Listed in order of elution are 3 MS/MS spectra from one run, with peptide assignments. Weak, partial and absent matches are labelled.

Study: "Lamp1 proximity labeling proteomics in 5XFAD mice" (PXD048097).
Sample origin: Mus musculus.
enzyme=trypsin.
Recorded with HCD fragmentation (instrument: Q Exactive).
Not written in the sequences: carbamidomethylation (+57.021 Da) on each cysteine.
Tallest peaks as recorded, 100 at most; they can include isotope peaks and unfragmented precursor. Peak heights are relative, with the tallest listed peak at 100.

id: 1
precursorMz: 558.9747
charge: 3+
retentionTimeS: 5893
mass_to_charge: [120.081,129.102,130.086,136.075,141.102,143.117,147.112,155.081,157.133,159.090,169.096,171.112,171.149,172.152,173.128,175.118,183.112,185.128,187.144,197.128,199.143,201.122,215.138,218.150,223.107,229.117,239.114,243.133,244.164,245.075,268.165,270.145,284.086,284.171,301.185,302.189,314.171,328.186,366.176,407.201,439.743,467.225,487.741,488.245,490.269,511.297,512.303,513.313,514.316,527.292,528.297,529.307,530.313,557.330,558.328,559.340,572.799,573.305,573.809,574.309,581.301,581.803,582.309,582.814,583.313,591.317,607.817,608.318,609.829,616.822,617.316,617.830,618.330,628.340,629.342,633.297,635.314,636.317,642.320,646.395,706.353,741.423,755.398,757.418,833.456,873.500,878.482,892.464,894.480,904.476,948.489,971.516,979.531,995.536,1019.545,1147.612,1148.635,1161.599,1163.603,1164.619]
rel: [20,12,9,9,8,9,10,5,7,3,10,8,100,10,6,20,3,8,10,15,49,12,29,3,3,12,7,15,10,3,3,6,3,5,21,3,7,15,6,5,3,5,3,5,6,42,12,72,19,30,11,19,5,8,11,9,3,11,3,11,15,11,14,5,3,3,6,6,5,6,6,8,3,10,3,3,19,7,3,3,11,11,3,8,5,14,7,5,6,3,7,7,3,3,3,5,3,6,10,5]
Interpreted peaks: 171.149 a2, 172.152 a2 iso1, 175.118 y1, 199.143 b2, 314.171 internal EIA, 328.186 b3, 366.176 internal HLD, 439.743 y7++, 467.225 internal THLD, 490.269 y8++, 513.313 y4, 514.316 y4 iso1, 572.799 b11-H2O++, 573.305 y10-H2O++, 573.809 y10-H2O++ iso1, 617.830 y11++, 618.330 y11++ iso1, 628.340 y5, 629.342 y5 iso1, 741.423 y6, 878.482 y7, 979.531 y8, 1163.603 y10
Proposed sequence: VVEIAP[Oxidation]ATHLDPQLR (0.45)
Neutral mass: 1673.902 Da

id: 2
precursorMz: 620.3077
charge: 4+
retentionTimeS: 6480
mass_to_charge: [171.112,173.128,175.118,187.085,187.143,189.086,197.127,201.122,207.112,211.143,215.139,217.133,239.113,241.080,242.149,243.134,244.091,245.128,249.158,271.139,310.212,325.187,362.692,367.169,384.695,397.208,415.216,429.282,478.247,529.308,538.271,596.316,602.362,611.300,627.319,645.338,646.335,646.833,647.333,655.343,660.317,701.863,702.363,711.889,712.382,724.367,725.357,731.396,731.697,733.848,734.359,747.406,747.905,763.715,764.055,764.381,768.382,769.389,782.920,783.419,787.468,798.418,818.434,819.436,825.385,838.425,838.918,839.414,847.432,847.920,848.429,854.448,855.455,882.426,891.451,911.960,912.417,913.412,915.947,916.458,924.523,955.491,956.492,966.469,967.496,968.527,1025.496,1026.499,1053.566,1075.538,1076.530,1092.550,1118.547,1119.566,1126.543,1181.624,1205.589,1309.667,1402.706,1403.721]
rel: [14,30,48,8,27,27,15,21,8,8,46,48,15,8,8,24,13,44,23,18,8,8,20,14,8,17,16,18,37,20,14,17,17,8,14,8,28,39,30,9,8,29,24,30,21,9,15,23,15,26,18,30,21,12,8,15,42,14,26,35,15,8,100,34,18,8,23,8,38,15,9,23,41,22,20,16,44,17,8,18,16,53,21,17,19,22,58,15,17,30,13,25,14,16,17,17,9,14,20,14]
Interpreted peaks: 175.118 y1, 189.086 b2, 367.169 internal THQ, 478.247 y8++, 596.316 internal PFLTH, 602.362 y5, 660.317 y11++, 731.396 y6, 733.848 y12++, 763.715 y19+++, 764.055 y19+++ iso1, 768.382 b20+++, 818.434 y7, 819.436 y7 iso1, 838.425 y14-H2O++, 915.947 y15++, 955.491 y8, 956.492 y8 iso1, 966.469 y16++, 1118.547 y9, 1205.589 y10
Proposed sequence: TSPFLTHQVFNSYHSETNLVR picked at isotope +1 (0.75) / TSPFLTHQ[Deamidated]VFNSYHSETNLVR (0.10)
The extra dalton could be deamidation or an isotope peak.
Neutral mass: 2477.202 Da (M+1 peak)

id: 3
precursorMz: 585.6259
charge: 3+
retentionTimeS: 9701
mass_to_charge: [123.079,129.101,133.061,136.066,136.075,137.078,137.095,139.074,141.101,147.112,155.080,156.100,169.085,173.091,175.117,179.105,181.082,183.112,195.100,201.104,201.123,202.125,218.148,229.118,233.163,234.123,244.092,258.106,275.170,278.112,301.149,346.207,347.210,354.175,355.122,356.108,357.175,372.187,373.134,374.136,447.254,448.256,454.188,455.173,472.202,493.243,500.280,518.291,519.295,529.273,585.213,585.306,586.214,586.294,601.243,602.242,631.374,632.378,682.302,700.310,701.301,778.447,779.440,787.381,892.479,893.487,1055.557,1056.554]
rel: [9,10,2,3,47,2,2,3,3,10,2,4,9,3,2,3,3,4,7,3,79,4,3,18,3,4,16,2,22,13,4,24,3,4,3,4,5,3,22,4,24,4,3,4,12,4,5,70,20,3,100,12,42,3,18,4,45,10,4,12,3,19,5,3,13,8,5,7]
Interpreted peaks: 129.101 y1-H2O, 136.075 imm(Y), 137.078 imm(Y) iso1, 147.112 y1, 155.080 internal AT-H2O, 173.091 internal AT, 201.123 a2, 202.125 a2 iso1, 218.148 y2, 229.118 b2, 244.092 internal NQ[Deamidated], 275.170 y3, 278.112 internal YN, 301.149 internal ATAG, 346.207 y4, 347.210 y4 iso1, 355.122 internal NQ[Deamidated]E-H2O, 357.175 internal INQ[Deamidated], 373.134 internal NQ[Deamidated]E, 374.136 internal NQ[Deamidated]E iso1, 447.254 y5, 448.256 y5 iso1, 454.188 b4-H2O, 455.173 b4-NH3, 472.202 b4, 500.280 y6-H2O, 518.291 y6, 519.295 y6 iso1, 601.243 b5, 602.242 b5 iso1, 631.374 y7, 632.378 y7 iso1, 682.302 b6-H2O, 700.310 b6, 778.447 y8, 892.479 y9, 893.487 y9 iso1, 1055.557 y10
Proposed sequence: DINQ[Deamidated]EVYNFLATAGAK (0.50) / DIN[Deamidated]QEVYNFLATAGAK (0.50)
The peaks do not settle the modification site.
Neutral mass: 1753.856 Da